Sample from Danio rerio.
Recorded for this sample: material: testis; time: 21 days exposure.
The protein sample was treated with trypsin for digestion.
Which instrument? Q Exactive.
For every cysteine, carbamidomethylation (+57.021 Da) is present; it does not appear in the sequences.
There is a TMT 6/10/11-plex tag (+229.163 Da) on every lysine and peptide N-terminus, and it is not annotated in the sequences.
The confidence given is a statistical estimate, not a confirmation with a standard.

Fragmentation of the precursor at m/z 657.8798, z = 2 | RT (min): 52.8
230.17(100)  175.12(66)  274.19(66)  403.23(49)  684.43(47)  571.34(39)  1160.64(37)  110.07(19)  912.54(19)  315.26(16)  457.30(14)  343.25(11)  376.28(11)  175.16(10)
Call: INNLIDEVR
Confidence: confident, 99%
Mods: only the fixed ones
Molecular formula: C54[13C]4H100N15[15N]O18
Calculated monoisotopic mass: 1313.7506 Da
Bond coverage: 7 of 8
Protein: Uncharacterized protein si:ch211-14a17.10 isoform X1 (si:ch211-14a17.10, A0AC58HQF3)
Species: Danio rerio
Stretches of unproven order: I5-D6
Ions assigned:
230.17(100)(cleaved tag)  175.12(66)(y1)  274.19(66)(y2)  403.23(49)(y3)  684.43(47)(b4)  571.34(39)(b3)  1160.64(37)(unassigned)  110.07(19)(unassigned)  912.54(19)(b6)  315.26(16)(a1)  457.30(14)(b2)  343.25(11)(b1)  376.28(11)(unassigned)  175.16(10)(unassigned)